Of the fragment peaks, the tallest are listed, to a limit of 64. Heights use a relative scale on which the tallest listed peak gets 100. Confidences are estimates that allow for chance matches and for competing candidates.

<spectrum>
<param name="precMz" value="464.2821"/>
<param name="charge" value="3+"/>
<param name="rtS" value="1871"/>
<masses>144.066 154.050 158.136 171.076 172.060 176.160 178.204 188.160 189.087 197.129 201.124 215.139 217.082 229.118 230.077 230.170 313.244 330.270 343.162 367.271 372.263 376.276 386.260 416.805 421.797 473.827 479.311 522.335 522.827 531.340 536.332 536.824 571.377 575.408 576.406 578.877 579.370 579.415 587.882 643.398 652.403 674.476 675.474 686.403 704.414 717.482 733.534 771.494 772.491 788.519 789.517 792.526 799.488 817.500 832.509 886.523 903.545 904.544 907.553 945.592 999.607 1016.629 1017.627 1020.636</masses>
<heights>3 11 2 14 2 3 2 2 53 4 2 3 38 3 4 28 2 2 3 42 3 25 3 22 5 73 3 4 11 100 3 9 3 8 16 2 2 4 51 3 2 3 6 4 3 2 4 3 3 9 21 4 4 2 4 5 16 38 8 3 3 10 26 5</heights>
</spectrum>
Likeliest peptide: SEIDNVK(+229.16)K(+229.16) (confidence 99%)
Modified residues: a TMT 6/10/11-plex tag on K7 and a TMT 6/10/11-plex tag on K8
Formula: C55[13C]8H109N13[15N]2O19
Error: +0.8 ppm
Intensity explained: 63%
Cleavages seen: 7 of 7
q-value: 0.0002
Precursor neutral mass: 1389.824 Da
Stretches of unproven order: none
Assignments: 531.340 = y5^2+ | 473.827 = y4^2+ | 189.087 = a2 | 587.882 = y6^2+ | 367.271 = y2^2+ | 217.082 = b2 | 230.170 = intact tag | 376.276 = y1 | 416.805 = y3^2+ | 522.827 = y5-17^2+ | 686.403 = int. DNVK(+229.16) | 733.534 = y2 | 230.077 = int. DN | 522.335 = y5-18^2+ | 229.118 = int. ID | 343.162 = int. IDN | 643.398 = y7-18^2+ | 571.377 = int. NVK(+229.16) | 579.370 = y6-17^2+ | 201.124 = int. ID-28 | 578.877 = y6-18^2+ | 652.403 = y7^2+

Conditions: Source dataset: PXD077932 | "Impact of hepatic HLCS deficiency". Derived from Mus musculus. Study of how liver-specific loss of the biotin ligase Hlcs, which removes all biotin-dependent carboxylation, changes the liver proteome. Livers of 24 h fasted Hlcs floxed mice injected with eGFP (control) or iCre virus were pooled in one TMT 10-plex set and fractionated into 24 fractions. Experimental condition: run type: fraction series; material: liver; genotype: Hlcs floxed; time: 24 h fasted; tmt mix: eGFP-injected control and iCre-injected Hlcs liver knockout; fraction: 18. The proteins were cleaved with trypsin. Spectra were acquired by HCD fragmentation; the instrument was Orbitrap Fusion Lumos.